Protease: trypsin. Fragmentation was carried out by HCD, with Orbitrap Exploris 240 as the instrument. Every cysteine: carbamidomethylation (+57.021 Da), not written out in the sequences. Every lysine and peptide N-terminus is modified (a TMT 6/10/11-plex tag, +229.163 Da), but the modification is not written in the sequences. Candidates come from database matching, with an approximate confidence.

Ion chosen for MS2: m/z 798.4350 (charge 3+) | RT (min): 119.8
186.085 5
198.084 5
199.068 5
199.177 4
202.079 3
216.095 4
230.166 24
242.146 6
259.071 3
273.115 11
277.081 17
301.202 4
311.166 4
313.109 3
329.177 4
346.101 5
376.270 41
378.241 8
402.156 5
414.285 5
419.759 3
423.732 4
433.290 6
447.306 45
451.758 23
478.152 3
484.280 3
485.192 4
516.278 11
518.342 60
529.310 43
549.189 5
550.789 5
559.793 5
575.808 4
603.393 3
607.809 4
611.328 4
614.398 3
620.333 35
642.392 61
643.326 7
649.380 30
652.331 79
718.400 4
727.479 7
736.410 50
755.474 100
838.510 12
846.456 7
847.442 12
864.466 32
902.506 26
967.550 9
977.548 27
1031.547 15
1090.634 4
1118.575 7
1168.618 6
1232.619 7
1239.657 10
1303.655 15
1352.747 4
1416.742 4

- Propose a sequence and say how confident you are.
  ALDLLM[Oxidation]ESNAIIQSMAAK [0.99]

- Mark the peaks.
  internal NA 186.085
internal QS-H2O 198.084
internal SN 202.079
internal QS 216.095
tag ion 230.166
internal IQ 242.146
internal M[Oxidation]E-H2O 259.071
internal SNA 273.115
internal M[Oxidation]E 277.081
b1 301.202
internal IQS-H2O 311.166
internal IQS 329.177
y1 376.270
internal ESNA 402.156
b2 414.285
y6-H2O++ 423.732
y2 447.306
internal M[Oxidation]ESN 478.152
y3 518.342
b3 529.310
a4 614.398
b4 642.392
y4 649.380
y5-H2O 718.400
a5 727.479
y5 736.410
b5 755.474
b6-CH4SO 838.510
y6-H2O 846.456
y6-NH3 847.442
y6 864.466
b6 902.506
b7-CH4SO 967.550
y7 977.548
b7 1031.547
y8 1090.634
b8 1118.575
b9-CH4SO 1168.618
b9 1232.619
b10-CH4SO 1239.657
b10 1303.655
b11-CH4SO 1352.747
b11 1416.742